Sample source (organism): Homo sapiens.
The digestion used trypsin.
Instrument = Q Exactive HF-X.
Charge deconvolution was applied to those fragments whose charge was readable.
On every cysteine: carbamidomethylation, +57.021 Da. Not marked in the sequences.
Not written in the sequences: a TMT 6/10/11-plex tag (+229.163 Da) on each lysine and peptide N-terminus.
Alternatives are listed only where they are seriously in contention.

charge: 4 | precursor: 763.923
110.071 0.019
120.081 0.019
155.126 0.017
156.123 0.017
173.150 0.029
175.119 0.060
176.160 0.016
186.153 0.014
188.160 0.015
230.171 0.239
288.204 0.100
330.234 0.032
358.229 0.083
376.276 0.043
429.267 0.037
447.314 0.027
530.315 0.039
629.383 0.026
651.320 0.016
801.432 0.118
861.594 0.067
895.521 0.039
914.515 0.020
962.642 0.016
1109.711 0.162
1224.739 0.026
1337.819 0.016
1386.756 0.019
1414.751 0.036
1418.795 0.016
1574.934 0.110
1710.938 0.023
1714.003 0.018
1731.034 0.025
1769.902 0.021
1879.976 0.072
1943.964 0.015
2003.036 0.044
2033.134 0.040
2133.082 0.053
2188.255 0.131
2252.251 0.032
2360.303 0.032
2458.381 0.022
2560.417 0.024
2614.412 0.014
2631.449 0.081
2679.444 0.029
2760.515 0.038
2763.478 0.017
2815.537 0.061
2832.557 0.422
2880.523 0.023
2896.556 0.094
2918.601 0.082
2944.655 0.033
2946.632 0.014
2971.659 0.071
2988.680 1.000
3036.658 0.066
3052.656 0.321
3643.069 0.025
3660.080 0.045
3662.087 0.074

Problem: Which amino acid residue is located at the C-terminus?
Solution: Lysine, symbol K.

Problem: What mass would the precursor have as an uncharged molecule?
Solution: Multiplying (m/z − 1.00728) by 4 gives a neutral mass of 3051.663 Da.

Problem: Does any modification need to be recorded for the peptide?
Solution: Yes, record oxidation on M14.

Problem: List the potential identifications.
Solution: QATVGDINTERPGM[Oxidation]LDFTGKAK (0.95)

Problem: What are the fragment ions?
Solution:
y1: 376.276
y2: 447.314
y4: 861.594
y5: 962.642
y6: 1109.711
y7: 1224.739
y8: 1337.819
y16: 2252.251
b1: 358.229
b2: 429.267
b3: 530.315
b4: 629.383
b6: 801.432
b7: 914.515
b11: 1414.751
b16: 1943.964
y11-CH4SO: 1574.934
y12-CH4SO: 1731.034
y16-CH4SO: 2188.255
y18-CH4SO: 2360.303
y20-CH4SO: 2560.417
y21-CH4SO: 2631.449
b16-CH4SO: 1879.976
a1: 330.234
a11: 1386.756
immonium F: 120.081
cleaved tag: 230.171

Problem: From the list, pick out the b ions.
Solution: b1, b2, b3, b4, b6, b7, b11 and b16.

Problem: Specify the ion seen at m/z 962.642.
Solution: Identity of m/z 962.642: y5 - the last 5 residues (TGKAK), charge 1+.

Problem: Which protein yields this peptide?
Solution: Acyl-CoA-binding protein (DBI, P07108), residues 34 to 55.